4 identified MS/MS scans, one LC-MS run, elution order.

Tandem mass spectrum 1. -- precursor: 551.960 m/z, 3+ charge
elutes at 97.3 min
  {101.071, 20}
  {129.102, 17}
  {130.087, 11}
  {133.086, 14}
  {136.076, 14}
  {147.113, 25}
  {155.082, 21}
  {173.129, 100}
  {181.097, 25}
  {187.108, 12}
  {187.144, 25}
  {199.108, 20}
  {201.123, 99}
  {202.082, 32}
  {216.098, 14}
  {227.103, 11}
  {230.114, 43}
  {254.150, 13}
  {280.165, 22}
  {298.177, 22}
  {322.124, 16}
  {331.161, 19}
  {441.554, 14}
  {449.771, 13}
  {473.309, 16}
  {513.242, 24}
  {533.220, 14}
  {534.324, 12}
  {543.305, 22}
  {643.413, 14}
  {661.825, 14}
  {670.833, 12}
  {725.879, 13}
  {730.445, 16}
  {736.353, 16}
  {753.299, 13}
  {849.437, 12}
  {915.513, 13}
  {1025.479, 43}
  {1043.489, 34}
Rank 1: TVLPTVPESPEEEVK (prob. 90%)
Mods: none | Cleavages seen: 4 of 14
Peak annotations:
  {101.071, 20} "?"
  {129.102, 17} "y1-H2O"
  {130.087, 11} "y1-NH3"
  {133.086, 14} "?"
  {136.076, 14} "?"
  {147.113, 25} "y1"
  {155.082, 21} "?"
  {173.129, 100} "a2"
  {181.097, 25} "?"
  {187.108, 12} "?"
  {187.144, 25} "?"
  {199.108, 20} "?"
  {201.123, 99} "b2"
  {202.082, 32} "?"
  {216.098, 14} "?"
  {227.103, 11} "?"
  {230.114, 43} "?"
  {254.150, 13} "?"
  {280.165, 22} "int. PTV-H2O"
  {298.177, 22} "int. PTV"
  {322.124, 16} "?"
  {331.161, 19} "?"
  {441.554, 14} "?"
  {449.771, 13} "?"
  {473.309, 16} "?"
  {513.242, 24} "y9-H2O++"
  {533.220, 14} "?"
  {534.324, 12} "?"
  {543.305, 22} "?"
  {643.413, 14} "?"
  {661.825, 14} "y12-H2O++"
  {670.833, 12} "y12++"
  {725.879, 13} "?"
  {730.445, 16} "?"
  {736.353, 16} "?"
  {753.299, 13} "?"
  {849.437, 12} "?"
  {915.513, 13} "?"
  {1025.479, 43} "y9-H2O"
  {1043.489, 34} "y9"

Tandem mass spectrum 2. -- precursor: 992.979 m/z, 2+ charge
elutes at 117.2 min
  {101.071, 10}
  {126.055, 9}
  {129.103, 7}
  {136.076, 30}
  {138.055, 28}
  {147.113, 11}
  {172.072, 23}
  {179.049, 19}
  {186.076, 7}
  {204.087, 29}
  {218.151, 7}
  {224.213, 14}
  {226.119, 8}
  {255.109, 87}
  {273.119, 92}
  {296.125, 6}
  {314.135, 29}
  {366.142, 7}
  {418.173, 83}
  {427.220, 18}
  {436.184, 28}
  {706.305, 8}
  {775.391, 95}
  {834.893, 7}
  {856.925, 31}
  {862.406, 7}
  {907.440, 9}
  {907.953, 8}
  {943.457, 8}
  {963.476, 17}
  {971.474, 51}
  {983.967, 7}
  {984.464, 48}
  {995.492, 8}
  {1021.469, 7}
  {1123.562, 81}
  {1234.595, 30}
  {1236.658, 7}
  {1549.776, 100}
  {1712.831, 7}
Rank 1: (carb)-GATYPSEIPKEDSTTFAK (prob. 90%)
Mods: carbamylation on the N-terminus | Cleavages seen: 7 of 17
Peak annotations:
  {101.071, 10} "?"
  {126.055, 9} "?"
  {129.103, 7} "y1-H2O"
  {136.076, 30} "imm Y"
  {138.055, 28} "?"
  {147.113, 11} "y1"
  {172.072, 23} "b2"
  {179.049, 19} "?"
  {186.076, 7} "?"
  {204.087, 29} "?"
  {218.151, 7} "y2"
  {224.213, 14} "?"
  {226.119, 8} "?"
  {255.109, 87} "b3-H2O"
  {273.119, 92} "b3"
  {296.125, 6} "int. PSE-H2O"
  {314.135, 29} "int. PSE"
  {366.142, 7} "?"
  {418.173, 83} "b4-H2O"
  {427.220, 18} "int. PSEI"
  {436.184, 28} "b4"
  {706.305, 8} "?"
  {775.391, 95} "y14++"
  {834.893, 7} "?"
  {856.925, 31} "y15++"
  {862.406, 7} "?"
  {907.440, 9} "y16++"
  {907.953, 8} "?"
  {943.457, 8} "?"
  {963.476, 17} "?"
  {971.474, 51} "?"
  {983.967, 7} "parent-H2O++"
  {984.464, 48} "parent-NH3++"
  {995.492, 8} "?"
  {1021.469, 7} "?"
  {1123.562, 81} "y10"
  {1234.595, 30} "?"
  {1236.658, 7} "y11"
  {1549.776, 100} "y14"
  {1712.831, 7} "y15"

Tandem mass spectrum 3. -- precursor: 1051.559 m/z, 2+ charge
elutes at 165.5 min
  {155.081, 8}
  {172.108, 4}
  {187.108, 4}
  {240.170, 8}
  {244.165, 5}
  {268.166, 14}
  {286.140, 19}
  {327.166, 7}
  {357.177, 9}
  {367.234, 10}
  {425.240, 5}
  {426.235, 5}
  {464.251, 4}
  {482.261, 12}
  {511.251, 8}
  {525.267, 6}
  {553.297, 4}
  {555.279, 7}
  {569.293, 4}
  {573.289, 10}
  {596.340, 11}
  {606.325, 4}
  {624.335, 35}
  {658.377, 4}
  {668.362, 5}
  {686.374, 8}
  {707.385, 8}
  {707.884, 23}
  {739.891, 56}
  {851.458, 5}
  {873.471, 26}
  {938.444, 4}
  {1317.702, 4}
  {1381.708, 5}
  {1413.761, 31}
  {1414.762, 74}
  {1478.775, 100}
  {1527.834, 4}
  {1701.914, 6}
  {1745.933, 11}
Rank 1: VDAAPGIPPAVESIQ(deam)DSPLPK (prob. 90%)
Mods: deamidation on Q15 | Cleavages seen: 6 of 20
Peak annotations:
  {155.081, 8} "int. PG"
  {172.108, 4} "?"
  {187.108, 4} "a2"
  {240.170, 8} "?"
  {244.165, 5} "y2"
  {268.166, 14} "int. PGI"
  {286.140, 19} "b3"
  {327.166, 7} "?"
  {357.177, 9} "b4"
  {367.234, 10} "?"
  {425.240, 5} "?"
  {426.235, 5} "?"
  {464.251, 4} "?"
  {482.261, 12} "?"
  {511.251, 8} "b6"
  {525.267, 6} "?"
  {553.297, 4} "?"
  {555.279, 7} "?"
  {569.293, 4} "?"
  {573.289, 10} "?"
  {596.340, 11} "a7"
  {606.325, 4} "b7-H2O"
  {624.335, 35} "b7"
  {658.377, 4} "?"
  {668.362, 5} "?"
  {686.374, 8} "?"
  {707.385, 8} "?"
  {707.884, 23} "?"
  {739.891, 56} "y14++"
  {851.458, 5} "?"
  {873.471, 26} "y17++"
  {938.444, 4} "?"
  {1317.702, 4} "b14"
  {1381.708, 5} "?"
  {1413.761, 31} "?"
  {1414.762, 74} "?"
  {1478.775, 100} "y14"
  {1527.834, 4} "?"
  {1701.914, 6} "?"
  {1745.933, 11} "y17"

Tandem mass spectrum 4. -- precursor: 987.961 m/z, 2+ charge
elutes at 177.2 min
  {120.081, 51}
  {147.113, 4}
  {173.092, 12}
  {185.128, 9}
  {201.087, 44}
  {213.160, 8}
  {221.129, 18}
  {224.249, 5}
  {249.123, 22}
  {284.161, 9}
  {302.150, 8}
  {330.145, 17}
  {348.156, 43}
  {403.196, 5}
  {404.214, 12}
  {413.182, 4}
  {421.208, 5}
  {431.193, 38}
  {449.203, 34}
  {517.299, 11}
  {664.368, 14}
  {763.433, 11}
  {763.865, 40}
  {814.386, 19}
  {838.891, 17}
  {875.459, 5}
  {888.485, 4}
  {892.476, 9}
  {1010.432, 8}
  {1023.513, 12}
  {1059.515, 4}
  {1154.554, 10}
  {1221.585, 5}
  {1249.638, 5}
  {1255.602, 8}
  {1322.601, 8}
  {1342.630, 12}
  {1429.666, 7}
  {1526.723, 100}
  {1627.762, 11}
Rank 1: Q(deam)AFTPSSTMMEVFLQEK (prob. 99%)
Mods: deamidation on Q1 | Cleavages seen: 14 of 16
Peak annotations:
  {120.081, 51} "imm F"
  {147.113, 4} "y1"
  {173.092, 12} "a2"
  {185.128, 9} "?"
  {201.087, 44} "b2"
  {213.160, 8} "?"
  {221.129, 18} "int. FT-CO"
  {224.249, 5} "?"
  {249.123, 22} "int. FT"
  {284.161, 9} "?"
  {302.150, 8} "?"
  {330.145, 17} "b3-H2O"
  {348.156, 43} "b3"
  {403.196, 5} "?"
  {404.214, 12} "y3"
  {413.182, 4} "?"
  {421.208, 5} "a4"
  {431.193, 38} "b4-H2O"
  {449.203, 34} "b4"
  {517.299, 11} "y4"
  {664.368, 14} "y5"
  {763.433, 11} "y6"
  {763.865, 40} "y13++"
  {814.386, 19} "y14++"
  {838.891, 17} "?"
  {875.459, 5} "y7-NH3"
  {888.485, 4} "?"
  {892.476, 9} "y7"
  {1010.432, 8} "?"
  {1023.513, 12} "y8"
  {1059.515, 4} "?"
  {1154.554, 10} "y9"
  {1221.585, 5} "?"
  {1249.638, 5} "?"
  {1255.602, 8} "y10"
  {1322.601, 8} "?"
  {1342.630, 12} "y11"
  {1429.666, 7} "y12"
  {1526.723, 100} "y13"
  {1627.762, 11} "y14"

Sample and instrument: Organism of origin: Homo sapiens. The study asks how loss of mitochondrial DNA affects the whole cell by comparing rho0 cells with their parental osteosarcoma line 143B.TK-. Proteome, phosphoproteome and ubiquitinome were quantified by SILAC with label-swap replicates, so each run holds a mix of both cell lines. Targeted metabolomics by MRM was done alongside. The sample: material: cells; strain: 143B.TK- and its rho0 derivative (mixed); method: SILAC labelling, Q Exactive; silac mix: rho0 cells versus parental 143B.TK- cells. Proteins were subjected to digestion with trypsin. Fragmented by HCD.